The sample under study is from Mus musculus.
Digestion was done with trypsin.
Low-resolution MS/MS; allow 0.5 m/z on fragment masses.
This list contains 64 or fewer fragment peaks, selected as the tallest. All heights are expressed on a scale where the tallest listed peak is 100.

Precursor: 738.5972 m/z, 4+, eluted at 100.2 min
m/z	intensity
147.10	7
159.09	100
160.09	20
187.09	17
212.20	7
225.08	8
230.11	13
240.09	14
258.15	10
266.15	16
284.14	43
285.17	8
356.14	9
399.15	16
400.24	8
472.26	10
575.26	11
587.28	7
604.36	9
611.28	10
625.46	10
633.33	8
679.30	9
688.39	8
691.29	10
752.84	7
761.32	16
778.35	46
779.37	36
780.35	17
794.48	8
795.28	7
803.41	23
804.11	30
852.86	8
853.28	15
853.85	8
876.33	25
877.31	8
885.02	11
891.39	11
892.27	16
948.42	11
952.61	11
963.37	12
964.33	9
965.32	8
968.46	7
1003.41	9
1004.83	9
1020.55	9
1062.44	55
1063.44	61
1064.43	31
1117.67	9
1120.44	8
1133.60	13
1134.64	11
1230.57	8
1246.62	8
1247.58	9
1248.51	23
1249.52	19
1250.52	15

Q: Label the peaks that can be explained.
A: 147.10 [y1 +K], 284.14 [y2 +H], 399.15 [y3 +D], 691.29 [y5 +YE], 778.35 [y6 +S], 891.39 [y7 +I], 1133.60 [y9 +NQ], 1246.62 [y10 +L], 752.84 [y12^2 +EK], 1003.41 [y16^2], 187.09 [b2 +VS], 587.28 [b5 +DER], 761.32 [b7 +SS], 876.33 [b8 +D], 1062.44 [b10 +AD], 1248.51 [b11 +W], 853.28 [b15^2], 266.15 [y2-18], 1230.57 [b11-18], 159.09 [immonium W], 877.31 [b8 isotope], 1134.64 [y9 isotope], 1249.52 [b11 isotope]

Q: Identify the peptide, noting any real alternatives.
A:
* VSDERSSDADWVTEKLNQISYEDHK (prob. 99%)

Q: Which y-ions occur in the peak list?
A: y1, y2, y3, y5, y6, y7, y9, y10, y12 and y16.

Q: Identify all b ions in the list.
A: b2, b5, b7, b8, b10, b11 and b15.

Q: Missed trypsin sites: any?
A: Missed cleavage count: 2; located after R5 and K15.

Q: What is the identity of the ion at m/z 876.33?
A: Ion b8 is the peak at m/z 876.33: the first 8 residues (VSDERSSD), charge 1+.